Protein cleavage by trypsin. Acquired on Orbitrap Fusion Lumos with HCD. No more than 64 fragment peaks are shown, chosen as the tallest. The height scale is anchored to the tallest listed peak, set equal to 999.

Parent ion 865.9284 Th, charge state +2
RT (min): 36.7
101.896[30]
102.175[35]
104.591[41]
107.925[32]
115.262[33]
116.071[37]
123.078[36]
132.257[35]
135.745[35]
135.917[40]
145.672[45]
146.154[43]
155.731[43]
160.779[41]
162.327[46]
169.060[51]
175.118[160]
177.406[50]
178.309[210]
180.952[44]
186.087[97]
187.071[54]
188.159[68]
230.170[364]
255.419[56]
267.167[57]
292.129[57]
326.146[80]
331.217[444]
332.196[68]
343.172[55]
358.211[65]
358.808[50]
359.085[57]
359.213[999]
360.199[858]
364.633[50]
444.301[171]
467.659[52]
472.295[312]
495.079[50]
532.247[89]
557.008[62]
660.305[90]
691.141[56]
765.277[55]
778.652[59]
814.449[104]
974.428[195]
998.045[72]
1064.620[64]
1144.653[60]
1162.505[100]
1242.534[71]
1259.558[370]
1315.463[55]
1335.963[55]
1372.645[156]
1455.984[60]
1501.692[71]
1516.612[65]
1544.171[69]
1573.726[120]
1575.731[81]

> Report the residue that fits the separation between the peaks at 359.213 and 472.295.
The gap comes to 113.082. The residue that fits is leucine or isoleucine (L/I), residue mass 113.084.

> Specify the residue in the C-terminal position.
The residue is arginine (R).

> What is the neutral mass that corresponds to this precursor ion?
First m/z − 1.00728, then × 2: 1729.842 Da.

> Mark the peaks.
359.213 b(1); 360.199 y(3); 331.217 a(1); 1259.558 y(13); 230.170 cleaved tag; 472.295 b(2); 974.428 y(10); 444.301 a(2); 175.118 y(1); 1372.645 y(14); 814.449 b(6); 1162.505 y(12); 186.087 int(QG); 660.305 y(6); 532.247 y(5); 1242.534 y(13)-NH3; 343.172 y(3)-NH3; 187.071 int(GE); 169.060 int(GE-H2O)

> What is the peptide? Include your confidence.
1. [TMT6plex]-ELPSTGAGEQGDGQR [near certain, 99%]

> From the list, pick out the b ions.
b1, b2 and b6.

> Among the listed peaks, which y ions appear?
y1, y3, y5, y6, y10, y12, y13 and y14.

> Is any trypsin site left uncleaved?
No missed sites.